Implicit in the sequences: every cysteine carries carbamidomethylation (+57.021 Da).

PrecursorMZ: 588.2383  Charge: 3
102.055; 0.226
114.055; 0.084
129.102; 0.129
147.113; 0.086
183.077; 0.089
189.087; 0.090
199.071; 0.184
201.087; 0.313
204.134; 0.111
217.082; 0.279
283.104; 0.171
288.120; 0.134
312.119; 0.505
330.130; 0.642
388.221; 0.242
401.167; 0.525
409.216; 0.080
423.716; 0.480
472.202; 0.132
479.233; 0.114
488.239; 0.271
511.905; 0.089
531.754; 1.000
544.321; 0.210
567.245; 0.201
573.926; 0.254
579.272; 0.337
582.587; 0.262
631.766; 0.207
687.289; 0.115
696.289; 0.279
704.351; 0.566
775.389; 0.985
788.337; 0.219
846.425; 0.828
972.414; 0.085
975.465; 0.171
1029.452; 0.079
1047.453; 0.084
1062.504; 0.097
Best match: EGGGAEEAEDEGGDRER - 0.60
Measured neutral mass: 1761.693 Da
Peak assignments: a1 = 102.055, b4-H2O = 283.104, y10 2+ = 567.245, y11 2+ = 631.766, y12-H2O 2+ = 687.289, y12 2+ = 696.289

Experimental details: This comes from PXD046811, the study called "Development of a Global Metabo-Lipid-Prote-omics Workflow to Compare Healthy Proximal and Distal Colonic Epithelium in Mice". Species sampled: Mus musculus. Sample conditions: genotype: wild type; health: healthy. Enzymatic digestion was performed using trypsin. Instrument and fragmentation method: Q Exactive HF-X, HCD.